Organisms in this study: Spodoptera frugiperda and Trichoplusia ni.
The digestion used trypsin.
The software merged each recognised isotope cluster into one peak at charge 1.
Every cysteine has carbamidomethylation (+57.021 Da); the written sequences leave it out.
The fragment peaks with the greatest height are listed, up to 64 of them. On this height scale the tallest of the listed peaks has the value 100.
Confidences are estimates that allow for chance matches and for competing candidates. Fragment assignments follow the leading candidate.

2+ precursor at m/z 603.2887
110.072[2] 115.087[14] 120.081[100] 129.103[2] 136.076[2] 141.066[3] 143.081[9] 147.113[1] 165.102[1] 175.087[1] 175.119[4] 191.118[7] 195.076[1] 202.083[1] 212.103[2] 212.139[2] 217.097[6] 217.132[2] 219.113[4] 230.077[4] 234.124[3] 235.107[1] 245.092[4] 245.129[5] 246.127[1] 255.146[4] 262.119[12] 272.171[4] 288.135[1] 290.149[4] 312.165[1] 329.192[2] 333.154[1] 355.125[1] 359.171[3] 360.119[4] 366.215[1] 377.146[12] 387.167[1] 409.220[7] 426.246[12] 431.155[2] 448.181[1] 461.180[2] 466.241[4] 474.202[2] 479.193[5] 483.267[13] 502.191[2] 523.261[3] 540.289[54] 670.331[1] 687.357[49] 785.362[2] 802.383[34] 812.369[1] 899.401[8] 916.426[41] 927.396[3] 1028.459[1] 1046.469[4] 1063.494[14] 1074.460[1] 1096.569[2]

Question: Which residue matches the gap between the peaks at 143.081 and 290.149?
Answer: With a residue mass of 147.068, phenylalanine (F) matches the gap of 147.068.

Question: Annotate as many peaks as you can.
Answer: 175.12 (y1 +R), 272.17 (y2 +P), 329.19 (y3 +G), 426.25 (y4 +P), 483.27 (y5 +G), 540.29 (y6 +G), 687.36 (y7 +F), 802.38 (y8 +D), 916.43 (y9 +N), 1063.49 (y10 +F), 143.08 (b2 +AA), 290.15 (b3 +F), 255.15 (y2-NH3), 312.17 (y3-NH3), 409.22 (y4-NH3), 466.24 (y5-NH3), 523.26 (y6-NH3), 670.33 (y7-NH3), 785.36 (y8-NH3), 899.40 (y9-NH3), 1046.47 (y10-NH3), 387.17 (b4-NH3), 502.19 (b5-NH3), 115.09 (a2), 191.12 (int(AF-CO)), 202.08 (int(ND-CO)), 212.10 (int(GGP)), 219.11 (int(AF)), 230.08 (int(ND)), 234.12 (int(FN-CO)), 262.12 (int(FN)), 333.15 (int(AFN)), 359.17 (int(FGGP)), 377.15 (int(FND)), 448.18 (int(AFND)), 120.08 (imm F)

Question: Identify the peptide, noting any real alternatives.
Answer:
  AAFNDFGGPGPR - 99%

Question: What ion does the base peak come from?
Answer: The annotation at m/z 120.081 is imm F, which stands for the immonium ion of phenylalanine.

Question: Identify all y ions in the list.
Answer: y1, y2, y3, y4, y5, y6, y7, y8, y9 and y10.